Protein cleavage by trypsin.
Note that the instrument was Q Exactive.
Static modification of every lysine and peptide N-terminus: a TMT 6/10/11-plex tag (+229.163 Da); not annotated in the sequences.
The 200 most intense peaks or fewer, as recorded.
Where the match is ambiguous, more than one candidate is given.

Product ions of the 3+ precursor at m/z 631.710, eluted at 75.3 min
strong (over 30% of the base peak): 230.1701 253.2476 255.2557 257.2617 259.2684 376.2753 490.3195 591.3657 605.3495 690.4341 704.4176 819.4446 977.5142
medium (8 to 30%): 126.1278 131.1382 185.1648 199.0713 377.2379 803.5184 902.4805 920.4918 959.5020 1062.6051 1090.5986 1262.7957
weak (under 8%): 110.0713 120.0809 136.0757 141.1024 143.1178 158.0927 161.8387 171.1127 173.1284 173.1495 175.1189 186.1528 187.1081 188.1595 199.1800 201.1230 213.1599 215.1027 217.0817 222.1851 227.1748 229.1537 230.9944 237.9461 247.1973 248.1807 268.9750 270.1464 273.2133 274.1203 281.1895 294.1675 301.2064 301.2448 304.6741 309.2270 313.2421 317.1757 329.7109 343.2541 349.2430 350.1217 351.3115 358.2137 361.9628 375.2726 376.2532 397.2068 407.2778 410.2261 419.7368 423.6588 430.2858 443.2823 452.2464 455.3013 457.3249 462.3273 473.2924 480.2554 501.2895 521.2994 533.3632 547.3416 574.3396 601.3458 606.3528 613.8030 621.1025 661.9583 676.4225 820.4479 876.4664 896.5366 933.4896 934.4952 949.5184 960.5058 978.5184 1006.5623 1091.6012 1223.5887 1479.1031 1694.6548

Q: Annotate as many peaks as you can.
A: y1 +K at 376.2753, y3 +TN at 591.3657, y4 +V at 690.4341, y5 +I at 803.5184, b1 +F at 377.2379, b2 +L at 490.3195, b3 +D at 605.3495, b4 +V at 704.4176, b5 +D at 819.4446, b6 +T at 920.4918, b7 +G at 977.5142, b8 +I at 1090.5986, y2-NH3 at 473.2924, y3-NH3 at 574.3396, b6-H2O at 902.4805, b7-H2O at 959.5020, a1 at 349.2430, a2 at 462.3273, a4 at 676.4225, a7 at 949.5184, a8 at 1062.6051, GI-CO internal at 143.1178, GI internal at 171.1127, VT-CO internal at 173.1284, IV-CO internal at 185.1648, DV-CO internal at 187.1081, DT-H2O internal at 199.0713, II-CO internal at 199.1800, VT internal at 201.1230, IV internal at 213.1599, DV internal at 215.1027, DT internal at 217.0817, II internal at 227.1748, imm F at 120.0809, whole tag at 230.1701, reporter ion at 126.1278, reporter ion at 131.1382, b3 isotope at 606.3528, b5 isotope at 820.4479, b7-H2O isotope at 960.5058, b7 isotope at 978.5184, b8 isotope at 1091.6012

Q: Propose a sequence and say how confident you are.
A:
1. FLDVDTGIIVTNK (confidence 0.99)